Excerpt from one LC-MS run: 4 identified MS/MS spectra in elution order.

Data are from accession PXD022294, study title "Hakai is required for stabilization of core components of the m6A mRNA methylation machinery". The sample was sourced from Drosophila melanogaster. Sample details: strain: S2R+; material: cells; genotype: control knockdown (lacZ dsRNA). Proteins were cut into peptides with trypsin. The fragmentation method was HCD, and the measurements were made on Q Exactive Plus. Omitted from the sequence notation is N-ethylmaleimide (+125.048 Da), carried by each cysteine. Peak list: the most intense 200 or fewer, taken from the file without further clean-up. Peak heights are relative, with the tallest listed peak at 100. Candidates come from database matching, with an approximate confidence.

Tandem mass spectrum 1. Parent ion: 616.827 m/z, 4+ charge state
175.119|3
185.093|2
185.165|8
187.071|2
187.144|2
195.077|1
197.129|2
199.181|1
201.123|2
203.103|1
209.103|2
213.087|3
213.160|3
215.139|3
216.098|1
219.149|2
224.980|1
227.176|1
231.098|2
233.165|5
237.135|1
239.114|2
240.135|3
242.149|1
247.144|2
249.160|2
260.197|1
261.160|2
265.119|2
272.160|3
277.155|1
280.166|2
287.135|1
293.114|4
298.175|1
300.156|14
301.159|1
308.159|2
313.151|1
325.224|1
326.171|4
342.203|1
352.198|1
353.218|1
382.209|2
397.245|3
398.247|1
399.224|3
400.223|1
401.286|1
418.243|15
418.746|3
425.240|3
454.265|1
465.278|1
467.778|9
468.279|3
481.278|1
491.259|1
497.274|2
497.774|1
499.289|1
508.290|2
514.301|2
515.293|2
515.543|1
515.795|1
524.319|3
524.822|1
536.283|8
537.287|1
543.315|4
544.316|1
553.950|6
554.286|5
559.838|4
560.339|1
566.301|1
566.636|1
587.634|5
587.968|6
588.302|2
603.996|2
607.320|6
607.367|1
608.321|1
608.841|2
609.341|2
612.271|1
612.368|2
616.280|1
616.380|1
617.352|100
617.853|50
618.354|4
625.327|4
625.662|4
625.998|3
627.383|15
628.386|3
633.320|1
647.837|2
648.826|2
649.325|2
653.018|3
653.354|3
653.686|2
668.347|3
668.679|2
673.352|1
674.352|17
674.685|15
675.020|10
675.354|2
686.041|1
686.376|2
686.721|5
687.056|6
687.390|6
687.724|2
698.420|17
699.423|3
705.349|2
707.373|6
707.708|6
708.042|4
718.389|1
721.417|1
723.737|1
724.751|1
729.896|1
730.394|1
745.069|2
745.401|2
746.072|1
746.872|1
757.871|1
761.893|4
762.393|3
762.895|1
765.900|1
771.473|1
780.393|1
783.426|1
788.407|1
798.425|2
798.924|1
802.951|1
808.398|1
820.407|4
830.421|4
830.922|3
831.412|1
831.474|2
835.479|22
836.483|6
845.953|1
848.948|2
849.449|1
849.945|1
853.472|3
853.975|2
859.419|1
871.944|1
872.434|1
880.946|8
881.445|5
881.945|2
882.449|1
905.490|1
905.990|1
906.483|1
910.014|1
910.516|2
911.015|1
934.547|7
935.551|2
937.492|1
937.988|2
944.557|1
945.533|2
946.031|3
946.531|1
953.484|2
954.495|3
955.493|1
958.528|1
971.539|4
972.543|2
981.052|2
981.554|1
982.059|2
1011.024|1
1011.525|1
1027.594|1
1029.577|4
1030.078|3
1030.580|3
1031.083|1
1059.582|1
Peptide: ETLVFLTHLDSVDTDRIM(ox)TLK at M+1
ID confidence: 0.99
Monoisotopic mass: 2462.2727 Da
Backbone bonds with an ion: 11 of 20
Taxon: Drosophila melanogaster
Peak annotations: 260.197: y2, 497.274: y8²⁺, 647.837: y11²⁺, 705.349: y12²⁺, 761.893: y13²⁺, 830.421: y14²⁺, 553.950: y14³⁺, 880.946: y15²⁺, 587.634: y15³⁺, 937.492: y16²⁺, 625.327: y16³⁺, 1011.024: y17²⁺, 674.352: y17³⁺, 707.373: y18³⁺, 745.069: y19³⁺, 231.098: b2, 465.278: y8-CH4SO²⁺, 673.352: y12-CH4SO²⁺, 729.896: y13-CH4SO²⁺, 798.425: y14-CH4SO²⁺, 848.948: y15-CH4SO²⁺, 871.944: y15-H2O²⁺, 872.434: y15-NH3²⁺, 905.490: y16-CH4SO²⁺, 213.087: b2-H2O, 326.171: b3-H2O, 425.240: b4-H2O, 203.103: a2, 352.198: internal-LTH, 497.774: y8²⁺ iso1, 554.286: y14³⁺ iso1, 587.968: y15³⁺ iso1, 588.302: y15³⁺ iso2, 625.662: y16³⁺ iso1, 625.998: y16³⁺ iso2, 674.685: y17³⁺ iso1, 675.020: y17³⁺ iso2, 675.354: y17³⁺ iso3, 707.708: y18³⁺ iso1, 708.042: y18³⁺ iso2, 730.394: y13-CH4SO²⁺ iso1, 745.401: y19³⁺ iso1, 762.393: y13²⁺ iso1, 762.895: y13²⁺ iso2, 798.924: y14-CH4SO²⁺ iso1, 830.922: y14²⁺ iso1, 849.449: y15-CH4SO²⁺ iso1, 849.945: y15-CH4SO²⁺ iso2, 881.445: y15²⁺ iso1, 881.945: y15²⁺ iso2, 882.449: y15²⁺ iso3, 905.990: y16-CH4SO²⁺ iso1, 937.988: y16²⁺ iso1, 1011.525: y17²⁺ iso1

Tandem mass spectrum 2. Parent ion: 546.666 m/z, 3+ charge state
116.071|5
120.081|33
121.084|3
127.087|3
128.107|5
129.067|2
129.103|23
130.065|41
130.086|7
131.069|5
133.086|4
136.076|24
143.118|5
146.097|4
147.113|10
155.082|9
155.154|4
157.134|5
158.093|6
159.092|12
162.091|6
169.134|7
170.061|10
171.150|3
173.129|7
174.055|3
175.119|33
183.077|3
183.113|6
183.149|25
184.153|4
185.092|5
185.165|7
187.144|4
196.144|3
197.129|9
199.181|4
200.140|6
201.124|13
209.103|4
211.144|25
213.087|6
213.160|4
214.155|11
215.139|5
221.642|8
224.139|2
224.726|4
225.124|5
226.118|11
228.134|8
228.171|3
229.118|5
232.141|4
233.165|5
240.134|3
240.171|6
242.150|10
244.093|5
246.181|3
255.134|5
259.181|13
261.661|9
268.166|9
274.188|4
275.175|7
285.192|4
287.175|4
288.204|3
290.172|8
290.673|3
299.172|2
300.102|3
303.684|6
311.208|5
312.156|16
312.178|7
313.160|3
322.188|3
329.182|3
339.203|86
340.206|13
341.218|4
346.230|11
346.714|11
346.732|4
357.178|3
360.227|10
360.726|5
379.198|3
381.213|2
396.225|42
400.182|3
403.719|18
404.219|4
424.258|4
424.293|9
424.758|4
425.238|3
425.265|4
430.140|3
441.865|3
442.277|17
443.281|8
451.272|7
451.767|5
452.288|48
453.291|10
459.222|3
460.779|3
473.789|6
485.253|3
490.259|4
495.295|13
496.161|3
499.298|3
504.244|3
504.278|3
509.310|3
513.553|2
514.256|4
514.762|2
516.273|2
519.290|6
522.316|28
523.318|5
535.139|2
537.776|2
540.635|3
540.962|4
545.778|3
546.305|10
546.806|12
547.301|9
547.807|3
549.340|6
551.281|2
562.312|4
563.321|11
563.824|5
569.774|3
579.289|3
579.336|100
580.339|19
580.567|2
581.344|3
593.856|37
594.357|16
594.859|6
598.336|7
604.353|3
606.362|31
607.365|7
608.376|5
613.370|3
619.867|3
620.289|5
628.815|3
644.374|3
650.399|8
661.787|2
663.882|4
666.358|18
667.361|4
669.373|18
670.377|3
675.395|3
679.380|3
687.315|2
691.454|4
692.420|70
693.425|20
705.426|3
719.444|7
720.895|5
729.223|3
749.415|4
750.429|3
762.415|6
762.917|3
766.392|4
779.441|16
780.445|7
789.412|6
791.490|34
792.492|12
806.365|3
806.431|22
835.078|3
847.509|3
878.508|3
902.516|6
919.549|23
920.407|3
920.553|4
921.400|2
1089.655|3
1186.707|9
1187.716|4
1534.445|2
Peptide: (+26)-LAQLPGIQVLGPIHR
ID confidence: 0.90
Monoisotopic mass: 1636.9777 Da
Backbone bonds with an ion: 12 of 14
Peak annotations: 175.119: y1, 312.178: y2, 522.316: y4, 261.661: y4²⁺, 579.336: y5, 290.172: y5²⁺, 692.420: y6, 346.714: y6²⁺, 791.490: y7, 919.549: y8, 1089.655: y10, 1186.707: y11, 593.856: y11²⁺, 650.399: y12²⁺, 211.144: b2, 339.203: b3, 452.288: b4, 549.340: b5, 606.362: b6, 719.444: b7, 847.509: b8, 158.093: y1-NH3, 562.312: y5-NH3, 675.395: y6-NH3, 902.516: y8-NH3, 451.767: y8-NH3²⁺, 183.149: a2, 311.208: a3, 424.293: a4, 691.454: a7, 127.087: internal-PG-CO, 155.082: internal-PG, 185.165: internal-VL-CO, 200.140: internal-QV-CO, 213.160: internal-VL, 214.155: internal-QL-CO, 228.134: internal-QV, 242.150: internal-QL, 268.166: internal-LPG, 299.172: internal-GIQ, 341.218: internal-IQV, 396.225: internal-QLPG, 495.295: internal-PGIQV, 608.376: internal-PGIQVL, 184.153: a2 iso1, 290.673: y5²⁺ iso1, 340.206: b3 iso1, 453.291: b4 iso1, 523.318: y4 iso1, 580.339: y5 iso1, 581.344: y5 iso2, 594.357: y11²⁺ iso1, 594.859: y11²⁺ iso2, 607.365: b6 iso1, 693.425: y6 iso1, 792.492: y7 iso1, 920.553: y8 iso1, 1187.716: y11 iso1

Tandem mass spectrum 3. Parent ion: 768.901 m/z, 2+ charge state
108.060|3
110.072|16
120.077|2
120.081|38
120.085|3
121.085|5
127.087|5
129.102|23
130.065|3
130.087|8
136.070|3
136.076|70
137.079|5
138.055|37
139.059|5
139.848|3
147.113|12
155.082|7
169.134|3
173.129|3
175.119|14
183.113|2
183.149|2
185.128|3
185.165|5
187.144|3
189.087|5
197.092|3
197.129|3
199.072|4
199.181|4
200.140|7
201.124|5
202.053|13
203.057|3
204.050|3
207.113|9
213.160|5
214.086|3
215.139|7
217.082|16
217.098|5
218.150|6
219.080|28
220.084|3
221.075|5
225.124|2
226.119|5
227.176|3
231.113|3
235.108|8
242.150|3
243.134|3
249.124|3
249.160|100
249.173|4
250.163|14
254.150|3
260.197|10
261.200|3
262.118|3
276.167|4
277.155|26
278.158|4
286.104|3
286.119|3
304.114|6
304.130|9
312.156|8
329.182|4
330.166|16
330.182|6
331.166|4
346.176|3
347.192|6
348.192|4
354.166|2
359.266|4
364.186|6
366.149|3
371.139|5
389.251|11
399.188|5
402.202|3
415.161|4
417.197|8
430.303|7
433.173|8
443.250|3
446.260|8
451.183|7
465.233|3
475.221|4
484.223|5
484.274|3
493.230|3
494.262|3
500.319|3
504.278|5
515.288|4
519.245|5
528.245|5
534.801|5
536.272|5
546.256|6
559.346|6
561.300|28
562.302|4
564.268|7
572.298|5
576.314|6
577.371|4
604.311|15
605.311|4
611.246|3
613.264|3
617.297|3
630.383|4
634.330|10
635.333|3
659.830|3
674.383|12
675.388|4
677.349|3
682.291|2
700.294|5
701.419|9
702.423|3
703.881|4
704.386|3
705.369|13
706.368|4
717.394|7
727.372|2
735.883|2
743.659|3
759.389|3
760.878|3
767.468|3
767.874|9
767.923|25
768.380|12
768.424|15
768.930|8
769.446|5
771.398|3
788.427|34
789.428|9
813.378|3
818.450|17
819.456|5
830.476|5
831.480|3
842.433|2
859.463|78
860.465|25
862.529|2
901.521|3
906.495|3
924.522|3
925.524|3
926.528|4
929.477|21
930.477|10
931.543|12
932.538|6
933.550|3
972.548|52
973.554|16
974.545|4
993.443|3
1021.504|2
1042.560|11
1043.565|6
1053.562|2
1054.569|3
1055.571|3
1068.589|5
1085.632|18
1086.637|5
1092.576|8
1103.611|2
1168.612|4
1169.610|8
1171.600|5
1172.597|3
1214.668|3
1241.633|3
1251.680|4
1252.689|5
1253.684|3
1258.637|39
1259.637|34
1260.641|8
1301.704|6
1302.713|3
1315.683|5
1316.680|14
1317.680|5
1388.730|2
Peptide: YISEICAALVEAK at M+2
ID confidence: 0.99
Monoisotopic mass: 1533.7749 Da
Backbone bonds with an ion: 11 of 12
Taxon: Drosophila melanogaster
Peak annotations: 147.113: y1, 218.150: y2, 347.192: y3, 446.260: y4, 559.346: y5, 630.383: y6, 701.419: y7, 929.477: y8, 1042.560: y9, 1171.600: y10, 1258.637: y11, 277.155: b2, 364.186: b3, 493.230: b4, 129.102: y1-H2O, 130.087: y1-NH3, 200.140: y2-H2O, 201.124: y2-NH3, 329.182: y3-H2O, 330.166: y3-NH3, 346.176: b3-H2O, 475.221: b4-H2O, 249.160: a2, 465.233: a4, 759.389: precursor-NH3²⁺, 371.139: internal-CAA, 443.250: internal-ISEI, 484.223: internal-ICAA, 136.076: immonium Y, 137.079: immonium Y iso1, 250.163: a2 iso1, 278.158: b2 iso1, 331.166: y3-NH3 iso1, 702.423: y7 iso1, 930.477: y8 iso1, 1043.565: y9 iso1, 1172.597: y10 iso1, 1259.637: y11 iso1, 1260.641: y11 iso2

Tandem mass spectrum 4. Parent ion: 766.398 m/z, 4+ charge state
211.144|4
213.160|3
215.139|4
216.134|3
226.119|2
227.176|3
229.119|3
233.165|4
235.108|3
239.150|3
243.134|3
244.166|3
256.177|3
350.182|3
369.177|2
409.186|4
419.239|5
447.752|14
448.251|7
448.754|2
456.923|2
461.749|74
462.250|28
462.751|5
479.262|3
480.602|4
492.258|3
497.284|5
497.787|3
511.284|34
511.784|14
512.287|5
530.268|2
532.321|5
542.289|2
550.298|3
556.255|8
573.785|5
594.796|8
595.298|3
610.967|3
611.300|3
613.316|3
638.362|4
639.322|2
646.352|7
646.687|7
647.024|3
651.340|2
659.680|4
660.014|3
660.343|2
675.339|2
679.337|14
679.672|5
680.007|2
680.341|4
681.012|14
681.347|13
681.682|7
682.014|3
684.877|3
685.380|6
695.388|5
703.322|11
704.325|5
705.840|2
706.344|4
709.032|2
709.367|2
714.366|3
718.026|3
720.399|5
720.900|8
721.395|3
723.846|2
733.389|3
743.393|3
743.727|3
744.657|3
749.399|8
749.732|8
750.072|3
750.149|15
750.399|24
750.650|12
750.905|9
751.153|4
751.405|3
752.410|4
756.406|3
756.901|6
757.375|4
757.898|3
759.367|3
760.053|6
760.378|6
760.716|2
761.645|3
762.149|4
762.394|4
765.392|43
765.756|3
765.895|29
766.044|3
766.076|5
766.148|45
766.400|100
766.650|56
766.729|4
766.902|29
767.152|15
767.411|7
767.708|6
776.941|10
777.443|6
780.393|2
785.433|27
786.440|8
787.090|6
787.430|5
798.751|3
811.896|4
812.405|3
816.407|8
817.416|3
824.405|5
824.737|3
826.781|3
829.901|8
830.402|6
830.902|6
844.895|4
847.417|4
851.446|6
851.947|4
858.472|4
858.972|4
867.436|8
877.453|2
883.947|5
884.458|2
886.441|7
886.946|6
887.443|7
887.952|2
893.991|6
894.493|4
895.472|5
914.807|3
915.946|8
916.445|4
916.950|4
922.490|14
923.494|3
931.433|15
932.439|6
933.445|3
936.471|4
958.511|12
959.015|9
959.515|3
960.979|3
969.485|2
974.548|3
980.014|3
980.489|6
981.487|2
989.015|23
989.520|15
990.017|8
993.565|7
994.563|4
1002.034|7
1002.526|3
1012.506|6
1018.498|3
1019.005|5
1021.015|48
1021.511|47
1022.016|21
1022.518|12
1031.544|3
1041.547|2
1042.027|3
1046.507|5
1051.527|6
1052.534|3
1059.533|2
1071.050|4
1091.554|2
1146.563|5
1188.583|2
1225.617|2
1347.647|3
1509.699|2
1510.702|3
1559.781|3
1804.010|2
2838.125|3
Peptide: VRPGEVFHVPLHAIYAESKDLFFSM(ox)R at M+1
ID confidence: 0.99
Monoisotopic mass: 3060.5644 Da
Backbone bonds with an ion: 18 of 25
Taxon: Drosophila melanogaster
Peak annotations: 409.186: y3, 556.255: y4, 703.322: y5, 816.407: y6, 931.433: y7, 1059.533: y8, 530.268: y8²⁺, 1146.563: y9, 573.785: y9²⁺, 1509.699: y12, 811.896: y13²⁺, 847.417: y14²⁺, 915.946: y15²⁺, 610.967: y15³⁺, 1021.015: y17²⁺, 681.012: y17³⁺, 256.177: b2, 638.362: b6, 785.433: b7, 922.490: b8, 461.749: b8²⁺, 511.284: b9²⁺, 684.877: b12²⁺, 456.923: b12³⁺, 720.399: b13²⁺, 480.602: b13³⁺, 776.941: b14²⁺, 858.472: b15²⁺, 893.991: b16²⁺, 958.511: b17²⁺, 1002.034: b18²⁺, 749.399: b20³⁺, 787.090: b21³⁺, 492.258: y4-CH4SO, 639.322: y5-CH4SO, 752.410: y6-CH4SO, 867.436: y7-CH4SO, 883.947: y15-CH4SO²⁺, 989.015: y17-CH4SO²⁺, 1012.506: y17-NH3²⁺, 239.150: b2-NH3, 894.493: a8, 750.149: precursor-CH4SO⁴⁺, 761.645: precursor-H2O⁴⁺, 766.148: precursor⁴⁺, 211.144: internal-PL, 216.134: internal-SK, 229.119: internal-EV, 235.108: internal-YA, 419.239: internal-PLHA, 532.321: internal-PLHAI, 695.388: internal-PLHAIY, 462.250: b8²⁺ iso1, 462.751: b8²⁺ iso2, 511.784: b9²⁺ iso1, 512.287: b9²⁺ iso2, 611.300: y15³⁺ iso1, 681.347: y17³⁺ iso1, 681.682: y17³⁺ iso2, 682.014: y17³⁺ iso3, 685.380: b12²⁺ iso1, 704.325: y5 iso1, 720.900: b13²⁺ iso1, 721.395: b13²⁺ iso2, 749.732: b20³⁺ iso1, 750.072: b20³⁺ iso2, 750.399: precursor-CH4SO⁴⁺ iso1, 750.650: precursor-CH4SO⁴⁺ iso2, 750.905: precursor-CH4SO⁴⁺ iso3, 766.400: precursor⁴⁺ iso1, 766.650: precursor⁴⁺ iso2, 766.902: precursor⁴⁺ iso3, 777.443: b14²⁺ iso1, 786.440: b7 iso1, 787.430: b21³⁺ iso1, 812.405: y13²⁺ iso1, 817.416: y6 iso1, 858.972: b15²⁺ iso1, 916.445: y15²⁺ iso1, 916.950: y15²⁺ iso2, 923.494: b8 iso1, 932.439: y7 iso1, 933.445: y7 iso2, 959.015: b17²⁺ iso1, 959.515: b17²⁺ iso2, 989.520: y17-CH4SO²⁺ iso1, 990.017: y17-CH4SO²⁺ iso2, 1021.511: y17²⁺ iso1, 1022.016: y17²⁺ iso2, 1022.518: y17²⁺ iso3, 1510.702: y12 iso1